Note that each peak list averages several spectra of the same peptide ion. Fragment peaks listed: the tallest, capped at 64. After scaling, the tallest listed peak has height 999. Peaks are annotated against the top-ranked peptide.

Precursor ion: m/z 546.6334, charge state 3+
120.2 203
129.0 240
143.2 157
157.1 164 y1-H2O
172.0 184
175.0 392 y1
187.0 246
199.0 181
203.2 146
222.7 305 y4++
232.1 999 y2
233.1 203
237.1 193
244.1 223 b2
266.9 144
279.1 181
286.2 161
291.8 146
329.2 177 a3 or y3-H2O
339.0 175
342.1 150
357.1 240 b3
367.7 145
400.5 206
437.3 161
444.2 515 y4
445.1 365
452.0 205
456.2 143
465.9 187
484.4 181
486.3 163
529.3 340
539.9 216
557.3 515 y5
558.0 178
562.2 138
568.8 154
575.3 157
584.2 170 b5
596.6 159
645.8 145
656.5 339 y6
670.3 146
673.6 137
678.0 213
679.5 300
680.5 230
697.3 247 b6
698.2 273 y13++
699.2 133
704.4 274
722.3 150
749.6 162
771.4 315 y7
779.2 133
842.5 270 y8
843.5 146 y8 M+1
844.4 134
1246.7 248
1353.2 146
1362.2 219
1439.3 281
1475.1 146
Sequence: ENLLNLVADVLPDGR (0.99)
Elemental formula: C71H120N20O24
Intensity explained: 37%

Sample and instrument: The sample under study is from Zea mays. Fragmentation used: HCD. Fragment masses are of low resolution, good to about 0.5 m/z.